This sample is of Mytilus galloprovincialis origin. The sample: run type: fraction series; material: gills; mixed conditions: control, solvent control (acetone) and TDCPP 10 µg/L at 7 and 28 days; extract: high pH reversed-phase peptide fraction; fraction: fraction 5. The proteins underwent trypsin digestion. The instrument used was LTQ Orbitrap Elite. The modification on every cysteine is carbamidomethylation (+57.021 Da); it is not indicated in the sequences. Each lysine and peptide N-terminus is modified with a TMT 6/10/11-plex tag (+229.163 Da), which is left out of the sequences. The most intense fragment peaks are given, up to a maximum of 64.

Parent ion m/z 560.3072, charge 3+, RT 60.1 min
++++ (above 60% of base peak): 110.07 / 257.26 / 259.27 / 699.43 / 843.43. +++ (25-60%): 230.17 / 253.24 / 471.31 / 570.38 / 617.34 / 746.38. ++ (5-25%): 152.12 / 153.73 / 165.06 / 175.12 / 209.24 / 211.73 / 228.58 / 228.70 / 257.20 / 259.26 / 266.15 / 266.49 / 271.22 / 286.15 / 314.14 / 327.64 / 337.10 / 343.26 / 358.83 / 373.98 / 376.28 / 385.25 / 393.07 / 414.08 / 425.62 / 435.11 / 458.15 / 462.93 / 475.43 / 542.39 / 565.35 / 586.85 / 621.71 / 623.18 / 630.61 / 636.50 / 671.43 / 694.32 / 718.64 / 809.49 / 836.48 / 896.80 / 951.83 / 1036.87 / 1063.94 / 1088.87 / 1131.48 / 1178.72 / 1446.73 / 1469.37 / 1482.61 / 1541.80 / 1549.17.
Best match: LQVEHPESQVQR (0.99)
PTMs: only the fixed ones
Chemical formula: C69[13C]4H120N21[15N]O23
Precursor mass error: -0.2 ppm
Share of listed intensity explained: 49%
Cleavages seen: 8 of 11
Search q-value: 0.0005
Residues the ladder does not order: S8-Q11
What each peak is:
y7: 843.43
b4: 699.43
immonium H: 110.07
b2: 471.31
b3: 570.38
y6: 746.38
whole tag: 230.17
y5: 617.34
a4: 671.43
y1: 175.12
a3: 542.39
b1: 343.26
b5: 836.48
y2-NH3: 286.15
internal-PES: 314.14